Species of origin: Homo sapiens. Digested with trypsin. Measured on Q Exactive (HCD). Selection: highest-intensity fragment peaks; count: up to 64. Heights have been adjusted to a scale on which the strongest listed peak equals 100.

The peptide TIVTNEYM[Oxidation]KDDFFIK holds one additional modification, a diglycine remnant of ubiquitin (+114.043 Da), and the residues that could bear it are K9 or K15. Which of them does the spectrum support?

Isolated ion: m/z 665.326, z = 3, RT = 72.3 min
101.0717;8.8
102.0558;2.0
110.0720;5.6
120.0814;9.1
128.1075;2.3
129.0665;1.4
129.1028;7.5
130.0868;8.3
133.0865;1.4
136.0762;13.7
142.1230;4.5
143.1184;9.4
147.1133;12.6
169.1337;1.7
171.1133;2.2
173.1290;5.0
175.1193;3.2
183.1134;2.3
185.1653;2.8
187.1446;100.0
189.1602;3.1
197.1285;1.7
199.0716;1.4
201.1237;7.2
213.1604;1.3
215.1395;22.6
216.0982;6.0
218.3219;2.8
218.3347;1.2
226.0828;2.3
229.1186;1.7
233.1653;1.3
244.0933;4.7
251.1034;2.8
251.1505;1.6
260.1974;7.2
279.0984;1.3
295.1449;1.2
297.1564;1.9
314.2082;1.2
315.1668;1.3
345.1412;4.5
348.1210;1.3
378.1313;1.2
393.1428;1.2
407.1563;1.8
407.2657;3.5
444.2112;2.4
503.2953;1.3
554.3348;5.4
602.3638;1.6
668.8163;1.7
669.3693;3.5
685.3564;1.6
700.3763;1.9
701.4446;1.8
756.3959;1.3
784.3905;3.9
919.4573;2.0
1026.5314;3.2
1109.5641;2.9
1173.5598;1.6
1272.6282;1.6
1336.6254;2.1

The modification lies on K9, hence TIVTNEYM[Oxidation]K[GG]DDFFIK. With the modification on K9 there is a fit to y1 at 147.1133, y2 at 260.1974 and y4 at 554.3348; with it on K15 there is not.

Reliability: 99%
Peak identities: a2 187.1446, b2 215.1395, imm. Y 136.0762, y1 147.1133, imm. F 120.0814, y1-NH3 130.0868, y1-H2O 129.1028, internal-VT 201.1237, y2 260.1974, internal-TN 216.0982, y4 554.3348, internal-VT-CO 173.1290, internal-NE 244.0933, internal-TNE 345.1412, y6 784.3905, y3 407.2657, y7 1026.5314, y8-CH4SO 1109.5641, internal-IV-CO 185.1653, internal-VTNE 444.2112, internal-NE-H2O 226.0828, internal-VT-H2O 183.1134, y9 1336.6254, imm. E 102.0558, internal-VTN-H2O 297.1564, internal-NEY 407.1563, y9 2+ 668.8163, b2-H2O 197.1285, y9-CH4SO 1272.6282, y8 1173.5598, internal-VTN 315.1668, internal-IV 213.1604, internal-DDF 378.1313, internal-FF 295.1449, b3 314.2082